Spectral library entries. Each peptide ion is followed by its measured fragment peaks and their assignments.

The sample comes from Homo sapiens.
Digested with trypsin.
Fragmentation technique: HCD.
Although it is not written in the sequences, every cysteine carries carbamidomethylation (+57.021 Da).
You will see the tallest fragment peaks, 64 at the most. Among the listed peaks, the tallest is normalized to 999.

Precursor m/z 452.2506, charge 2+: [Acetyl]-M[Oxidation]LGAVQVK
110.071;14
120.081;39
129.102;67 y1-H2O
130.086;52 y1-NH3
131.117;14
136.075;18
143.117;15 int. LG-CO
147.112;81 y1
148.042;45
162.058;97 a1
171.112;53 int. LG
175.118;16
190.053;999 b1
192.047;28
197.128;18
200.139;17 int. VQ-CO
211.144;31
228.134;128 int. VQ
242.149;81 int. LGA
245.160;20
246.181;82 y2
299.170;31 int. AVQ
303.137;60 b2
313.223;44
327.201;23 int. VQV
339.166;18
341.218;54 int. LGAV
353.181;19
356.191;60 int. GAVQ
356.230;53 y3-H2O
357.212;62 y3-NH3
357.727;17 y7^2
360.157;61 b3
367.196;24 b4-CH4SO
374.239;96 y3
381.211;15
410.240;24
420.251;156 precursor-CH4SO^2
424.254;19
431.197;21 b4
441.281;22
442.298;19
443.248;18 precursor-H2O^2
455.258;41
466.264;24 b5-CH4SO
469.275;72
473.307;100 y4
502.264;30
523.325;18
544.344;92 y5
551.318;16
568.343;45
593.290;17
594.320;19 b6-CH4SO
601.365;495 y6
604.341;31
664.322;93
714.449;694 y7
717.429;15
804.453;26
Assignment confidence: confident, 99%

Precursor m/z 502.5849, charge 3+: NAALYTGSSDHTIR
110.072;204 imm(H)
113.071;79
120.082;149
129.103;999
130.050;39
130.087;48
136.076;686 imm(Y)
141.066;146
147.113;127
157.135;176 int. AL-CO
158.093;456 a2
169.061;90 b2-NH3
169.097;32
175.120;178 y1
178.054;136
185.129;92 int. AL
186.088;438 b2
186.124;342 y3-H2O^2
192.103;115
195.077;88
197.129;29 int. TI-H2O
198.088;37
210.026;78
215.139;172 int. TI
223.072;44
234.124;38
237.125;104 int. YT-CO
239.114;138 b3-H2O
240.099;127 b3-NH3
243.136;33
249.161;129
256.166;30 int. AAL
257.125;201 b3
265.118;45 int. YT
267.183;114
278.155;118
285.193;150
302.220;338
347.126;38
386.182;44
389.249;44 y3
436.718;153 y8^2
454.239;214
478.234;42 y9-H2O^2
487.240;323 y9^2
492.227;30
526.313;236 y4
559.766;100 y10-H2O^2
568.773;228 y10^2
616.306;45 b6-H2O
623.289;143
624.273;581
625.290;145
625.808;32
628.301;101
660.826;30 y12^2
722.351;84
727.307;35
728.363;85 y6
744.442;33
815.394;124 y7
872.425;366 y8
973.475;294 y9
1136.529;110 y10
Assignment confidence: confident, 99%

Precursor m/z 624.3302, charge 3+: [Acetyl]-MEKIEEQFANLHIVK
129.103;626 y1-H2O
130.087;226 y1-NH3
146.064;498 a1
147.113;436 y1
174.059;410 b1
223.156;191 int. LH-CO
240.099;58
240.135;393 int. EK-H2O
243.134;85 int. IE
246.182;276 y2
251.151;295 int. LH
258.146;146 int. EK
332.209;104
350.219;112 int. HIV
359.267;266 y3
364.233;105 int. LHI
365.195;270 int. NLH
369.180;90
371.229;159 int. EKI
397.749;176 y7^2
431.197;129 b3
436.230;232 int. ANLH
471.784;94
478.278;167 int. NLHI
482.265;96
496.326;472 y4
500.272;161 int. EKIE
526.273;156 b4-H2O
542.232;98
544.281;306 b4
549.318;283
555.306;90
577.348;181
583.306;183
609.408;247 y5
611.306;155
628.331;158
629.324;282
646.343;151
647.332;124
648.383;167
673.326;426 b5
696.386;216
720.894;97 y12^2
723.454;879 y6
739.357;170
756.865;138 b12^2
757.370;473
784.359;130 b6-H2O
784.942;106 y13^2
794.490;999 y7
802.364;395 b6
819.394;255
820.408;98
840.963;104
841.449;116
849.464;151 y14^2
912.421;95 b7-H2O
913.400;200 b7-NH3
930.426;488 b7
941.558;647 y8
1052.588;96 y9-NH3
1327.713;92 y11
1376.636;94
Assignment confidence: confident, 99%

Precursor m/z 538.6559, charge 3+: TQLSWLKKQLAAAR
119.082;142
120.082;37
129.103;111
136.077;42
147.113;43
157.062;87
159.092;105 imm(W)
175.072;49
175.120;87 y1
195.077;99
201.124;37
203.067;70
212.103;44 b2-H2O
215.140;33
229.118;35
230.114;350 b2
242.188;20
245.078;52
272.177;20
274.119;65
312.192;41
317.194;37 y3
343.199;38 b3
358.161;58
366.712;68
369.192;50 int. LSW-H2O
379.239;35 y7^2
387.204;42 int. LSW
388.233;92 y4
423.252;67
443.289;82 y8^2
457.230;42
472.788;210
499.301;54
499.635;55
499.829;91 y9^2
501.316;96 y5
521.308;57
529.330;216
533.313;19
584.845;70
592.869;135 y10^2
593.851;474
612.348;35 y6-NH3
616.316;69 b5
629.375;162 y6
633.350;49
636.386;336 y11^2
642.358;45
651.364;999
683.921;30 y12-H2O^2
684.417;56 y12-NH3^2
692.927;501 y12^2
707.906;519
715.389;41
732.412;42
748.450;68 y13-NH3^2
748.945;69 y13-NH3^2+i
757.470;236 y7
765.413;73
828.473;49
845.498;19
885.568;141 y8
998.650;47 y9
Assignment confidence: confident, 99%

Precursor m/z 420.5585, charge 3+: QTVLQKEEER
101.072;155 a1
102.056;144 imm(E)
110.072;99
115.087;36
116.071;60
120.081;80
129.103;999
130.087;116
131.082;220
136.076;284
140.071;124
147.113;161
149.023;114
159.077;77
173.130;70
175.120;192 y1
181.098;102
185.093;141
185.166;37
210.026;360
213.087;127 b2-NH3
217.135;73
226.155;170
235.144;190
240.135;93
242.150;58
263.139;92
294.181;36
304.162;165 y2
311.173;66 b3-H2O
341.214;60
345.677;82 y5^2
364.165;59
375.039;130
377.703;103
391.235;264
400.699;162 y6-H2O^2
401.193;152 y6-NH3^2
405.734;99
408.226;66
408.881;38
412.219;37
413.898;129
414.230;135
414.556;252 precursor-H2O^3
424.255;87 b4-H2O
425.230;70
433.207;109 y3
441.253;76
466.247;153 y7^2
474.269;90
483.921;58
492.750;62
498.768;147
515.780;56 y8^2
541.266;70
542.282;37
543.330;117
544.239;38 y4-H2O
549.771;141
562.249;207 y4
578.262;197
603.315;70
690.344;189 y5
Assignment confidence: confident, 99%